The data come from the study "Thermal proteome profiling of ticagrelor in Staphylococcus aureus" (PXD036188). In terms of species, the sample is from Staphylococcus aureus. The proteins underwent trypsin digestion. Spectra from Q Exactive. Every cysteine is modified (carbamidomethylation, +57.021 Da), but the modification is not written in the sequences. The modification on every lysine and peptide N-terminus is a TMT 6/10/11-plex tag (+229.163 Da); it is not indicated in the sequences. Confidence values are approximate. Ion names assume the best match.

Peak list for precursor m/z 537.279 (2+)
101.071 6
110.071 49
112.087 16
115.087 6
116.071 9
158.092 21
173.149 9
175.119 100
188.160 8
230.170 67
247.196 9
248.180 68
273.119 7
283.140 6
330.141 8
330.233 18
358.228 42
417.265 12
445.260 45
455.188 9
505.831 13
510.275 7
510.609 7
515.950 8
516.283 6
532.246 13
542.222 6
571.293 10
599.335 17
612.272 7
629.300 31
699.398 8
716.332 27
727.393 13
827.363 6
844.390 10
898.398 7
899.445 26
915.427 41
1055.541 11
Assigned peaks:
mz,ion
175.119,y(1) +R
532.246,y(5)
629.300,y(6) +P
716.332,y(7) +S
358.228,b(1) +Q
445.260,b(2) +S
599.335,b(4) +PG
727.393,b(5) +Q
899.445,b(7) +GD
158.092,y(1)-NH3
273.119,y(2)-NH3
330.141,y(3)-NH3
612.272,y(6)-NH3
330.233,a(1)
417.265,a(2)
699.398,a(5)
283.140,int(PGQ)
455.188,int(PGQGD)
101.071,immonium Q
112.087,immonium R-NH3
230.170,intact tag
Match: QSPGQGDR [near certain, 99%]
Modifications: only the fixed ones | Calculated monoisotopic mass: 1072.5464 Da | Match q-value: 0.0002 | Residues the ladder does not order: G6-D7